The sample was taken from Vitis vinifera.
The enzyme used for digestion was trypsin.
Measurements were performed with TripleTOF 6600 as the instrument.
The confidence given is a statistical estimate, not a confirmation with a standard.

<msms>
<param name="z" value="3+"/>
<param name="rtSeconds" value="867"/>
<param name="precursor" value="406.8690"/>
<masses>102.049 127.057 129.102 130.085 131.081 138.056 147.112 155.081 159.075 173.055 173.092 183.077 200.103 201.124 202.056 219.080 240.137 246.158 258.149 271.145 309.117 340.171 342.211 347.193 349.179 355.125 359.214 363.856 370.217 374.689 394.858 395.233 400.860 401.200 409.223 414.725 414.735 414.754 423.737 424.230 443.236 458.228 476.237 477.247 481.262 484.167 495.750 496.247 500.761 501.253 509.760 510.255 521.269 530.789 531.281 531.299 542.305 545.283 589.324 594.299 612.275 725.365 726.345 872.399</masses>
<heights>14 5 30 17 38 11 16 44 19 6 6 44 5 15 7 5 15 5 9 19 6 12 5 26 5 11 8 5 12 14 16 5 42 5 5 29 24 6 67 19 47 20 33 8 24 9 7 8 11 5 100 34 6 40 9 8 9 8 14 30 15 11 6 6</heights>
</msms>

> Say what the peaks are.
y1-H2O+: 129.102
y1-NH3+: 130.085
y1+: 147.112
internal GD: 173.055
a2+: 173.092
b2-H2O+: 183.077
y2-H2O+: 258.149
y9+++: 340.171
y3+: 347.193
b4-H2O+: 355.125
y6++: 359.214
y10+++: 363.856
parent-H2O+++: 400.860
parent-NH3+++: 401.200
y7-H2O++: 414.725
y7++: 423.737
y4-H2O+: 458.228
y4+: 476.237
y4+ M+1: 477.247
y8++: 481.262
b5-H2O+: 484.167
y9-H2O++: 500.761
y9-NH3++: 501.253
y9++: 509.760
y9++ M+1: 510.255
y10++: 545.283
y5+: 589.324
b6-H2O+: 612.275
b7-H2O+: 725.365
b7-NH3+: 726.345
b8+: 872.399

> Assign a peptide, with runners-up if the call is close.
EAGDEKIEAEK (prob. 99%)